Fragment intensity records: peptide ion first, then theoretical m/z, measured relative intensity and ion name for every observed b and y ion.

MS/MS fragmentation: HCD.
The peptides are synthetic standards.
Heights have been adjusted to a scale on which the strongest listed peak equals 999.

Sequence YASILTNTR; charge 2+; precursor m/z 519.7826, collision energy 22
235.108	529	b_2+
276.167	20	y_2+
302.674	20	y_5++
322.140	200	b_3+
359.216	10	y_6++
390.210	80	y_3+
402.732	80	y_7++
435.224	90	b_4+
438.251	20	y_8++
491.257	440	y_4+
548.308	60	b_5+
604.341	779	y_5+
649.356	10	b_6+
717.425	200	y_6+
804.457	999	y_7+
875.495	130	y_8+

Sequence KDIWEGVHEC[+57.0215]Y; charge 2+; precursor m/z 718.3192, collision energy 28
182.081	120	y_1+
244.129	470	b_2+
342.112	799	y_2+
357.213	619	b_3+
471.154	160	y_3+
483.246	330	b_8++
540.216	20	y_8++
543.293	210	b_4+
547.767	549	b_9++
608.213	999	y_4+
627.782	889	b_10++
672.335	320	b_5+
707.282	90	y_5+
729.357	70	b_6+
764.303	699	y_6+
828.425	480	b_7+
893.346	509	y_7+
965.484	450	b_8+
1079.425	699	y_8+
1094.526	390	b_9+
1192.509	300	y_9+
1307.536	330	y_10+

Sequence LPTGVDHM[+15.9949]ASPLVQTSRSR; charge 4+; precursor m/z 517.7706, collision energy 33
175.119	61	y_1+
211.144	151	b_2+
262.151	20	y_2+
312.192	30	b_3+
348.537	50	y_9+++
360.687	30	b_7++
367.699	30	y_6++
417.233	61	y_7++
434.205	40	b_8++
469.724	20	b_9++
495.925	212	y_13+++
505.284	20	y_4+
522.301	596	y_9++
534.267	111	y_14+++
561.766	20	b_11++
565.817	353	y_10++
567.290	81	y_15+++
583.309	30	b_6+
586.297	515	y_16+++
601.336	757	y_11++
602.977	10	b_17+++
606.332	81	y_5+
618.308	30	b_12++
619.979	999	y_17+++
631.988	71	b_18+++
652.330	626	y_18+++
674.854	303	y_12++
720.367	30	b_7+
734.390	61	y_6+
743.383	161	y_13++
800.897	121	y_14++
850.431	10	y_15++
878.942	61	y_16++
929.465	50	y_17++

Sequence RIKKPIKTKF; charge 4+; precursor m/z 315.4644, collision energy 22
166.086	272	y_1+
245.158	91	y_6+++
263.695	799	b_4++
270.192	309	b_2+
288.876	418	b_7+++
312.221	200	b_5++
365.257	363	b_9+++
367.234	999	y_6++
368.763	527	b_6++
395.229	418	y_3+
398.287	618	b_3+
431.281	400	y_7++
432.811	164	b_7++
523.324	254	y_4+
526.382	309	b_4+
733.461	127	y_6+

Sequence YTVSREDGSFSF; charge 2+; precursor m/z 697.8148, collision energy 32
166.086	869	y_1+
253.118	999	y_2+
265.118	220	b_2+
400.187	40	y_3+
607.320	80	b_5+
736.362	40	b_6+
851.389	310	b_7+
908.411	140	b_8+
944.411	50	y_8+
995.443	839	b_9+
1031.443	290	y_9+
1130.511	340	y_10+
1142.511	549	b_10+
1229.543	190	b_11+
1231.559	130	y_11+

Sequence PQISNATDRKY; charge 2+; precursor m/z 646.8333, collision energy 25
226.119	999	b_2+
310.176	50	y_2+
339.203	370	b_3+
426.235	80	b_4+
466.277	240	y_3+
492.249	20	b_9++
534.278	70	y_9++
540.278	30	b_5+
556.296	639	b_10++
581.304	40	y_4+
598.307	240	y_10++
611.315	40	b_6+
682.352	90	y_5+
753.389	60	y_6+
827.389	90	b_8+
867.432	80	y_7+
954.464	280	y_8+
983.490	20	b_9+
1067.548	320	y_9+
1195.607	30	y_10+

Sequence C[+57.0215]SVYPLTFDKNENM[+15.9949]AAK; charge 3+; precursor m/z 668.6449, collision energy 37
147.113	596	y_1+
218.150	421	y_2+
248.070	929	b_2+
289.187	210	y_3+
347.138	999	b_3+
436.222	123	y_4+
461.227	105	y_8++
510.202	53	b_4+
518.740	70	y_9++
550.265	140	y_5+
592.274	105	y_10++
642.798	298	y_11++
679.308	140	y_6+
699.340	175	y_12++
747.867	368	y_13++
793.351	245	y_7+
821.386	105	b_7+
829.398	88	y_14++
921.446	245	y_8+
922.448	140	y_16++
1036.473	245	y_9+
1183.541	193	y_10+
1284.589	228	y_11+
1397.673	53	y_12+

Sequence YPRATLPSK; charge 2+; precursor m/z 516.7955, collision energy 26
147.113	230	y_1+
234.145	70	y_2+
331.198	669	y_3+
351.700	10	b_6++
386.737	40	y_7++
400.227	100	b_7++
435.264	80	y_8++
443.743	40	b_8++
444.282	40	y_4+
589.309	50	b_5+
616.366	30	y_6+
702.393	999	b_6+
886.478	330	b_8+

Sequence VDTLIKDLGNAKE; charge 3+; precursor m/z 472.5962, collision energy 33
148.060	260	y_1+
215.103	999	b_2+
276.155	709	y_2+
316.150	260	b_3+
347.193	240	y_3+
393.224	20	b_7++
429.234	150	b_4+
437.735	380	y_8++
461.235	140	y_4+
494.277	509	y_9++
518.257	500	y_5+
542.318	60	b_5+
550.819	270	y_10++
601.343	639	y_11++
631.341	320	y_6+
658.856	739	y_12++
746.368	649	y_7+
785.440	100	b_7+
874.463	799	y_8+
898.524	20	b_8+
987.547	350	y_9+
1100.631	40	y_10+